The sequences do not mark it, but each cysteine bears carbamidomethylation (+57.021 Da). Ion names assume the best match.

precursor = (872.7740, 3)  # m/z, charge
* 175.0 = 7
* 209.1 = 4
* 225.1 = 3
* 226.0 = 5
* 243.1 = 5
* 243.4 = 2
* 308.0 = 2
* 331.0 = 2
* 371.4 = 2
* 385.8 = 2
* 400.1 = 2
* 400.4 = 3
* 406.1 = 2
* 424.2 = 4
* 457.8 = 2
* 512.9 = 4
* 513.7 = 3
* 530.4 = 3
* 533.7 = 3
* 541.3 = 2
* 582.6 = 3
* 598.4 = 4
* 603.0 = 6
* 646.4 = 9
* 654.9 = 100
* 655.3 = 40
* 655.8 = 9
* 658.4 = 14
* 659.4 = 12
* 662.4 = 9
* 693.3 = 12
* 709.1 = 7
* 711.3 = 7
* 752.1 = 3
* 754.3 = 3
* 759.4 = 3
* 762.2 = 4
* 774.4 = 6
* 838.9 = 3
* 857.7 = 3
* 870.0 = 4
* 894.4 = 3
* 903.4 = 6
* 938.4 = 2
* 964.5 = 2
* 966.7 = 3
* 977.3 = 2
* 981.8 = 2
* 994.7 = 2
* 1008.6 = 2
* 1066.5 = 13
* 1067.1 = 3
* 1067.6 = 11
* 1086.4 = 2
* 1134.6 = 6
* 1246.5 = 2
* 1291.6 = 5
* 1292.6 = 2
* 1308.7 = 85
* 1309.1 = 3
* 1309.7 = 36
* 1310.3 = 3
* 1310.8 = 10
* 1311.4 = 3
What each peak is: no assignments
Shortlist: none found

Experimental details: Proteolysis was carried out with trypsin. The instrument in this experiment was Orbitrap Fusion. Fragment m/z values are accurate only to about 0.5.